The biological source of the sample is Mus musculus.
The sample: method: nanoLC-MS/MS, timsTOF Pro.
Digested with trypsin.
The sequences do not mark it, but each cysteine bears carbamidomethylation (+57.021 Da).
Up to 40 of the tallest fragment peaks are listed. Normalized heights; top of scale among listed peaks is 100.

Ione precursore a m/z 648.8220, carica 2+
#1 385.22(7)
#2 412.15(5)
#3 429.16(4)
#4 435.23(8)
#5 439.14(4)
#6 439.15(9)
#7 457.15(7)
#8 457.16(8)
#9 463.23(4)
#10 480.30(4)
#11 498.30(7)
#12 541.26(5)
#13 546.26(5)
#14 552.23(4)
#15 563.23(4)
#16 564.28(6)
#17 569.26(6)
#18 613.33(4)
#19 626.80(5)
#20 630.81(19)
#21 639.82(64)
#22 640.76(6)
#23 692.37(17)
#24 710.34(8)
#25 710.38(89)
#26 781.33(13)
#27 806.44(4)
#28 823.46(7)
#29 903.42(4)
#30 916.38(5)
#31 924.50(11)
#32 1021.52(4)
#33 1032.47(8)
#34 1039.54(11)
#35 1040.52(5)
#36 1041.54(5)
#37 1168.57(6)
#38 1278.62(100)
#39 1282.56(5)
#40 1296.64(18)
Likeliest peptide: QEDTLPDLHTK
Posterior probability: 99%
Modified residues: none | Molecular formula: C55H89N15O21 | Source protein: Basigin (Bsg, P18572) | Residues: 179-189 | Organism: Mus musculus | Observed mass: 1295.629 Da
What each peak is: y3 385.22, y4 498.30, y5 613.33, y6 710.38, y7 823.46, y8 924.50, y9 1039.54, y10 1168.57, y4-H2O 480.30, y6-H2O 692.37, y7-NH3 806.44, y9-H2O 1021.52, b4-NH3 457.16, b5-H2O 569.26, b7-H2O 781.33, b9-NH3 1032.47, p-H2O(2+) 639.82, p 1296.64, PDLH internal 463.23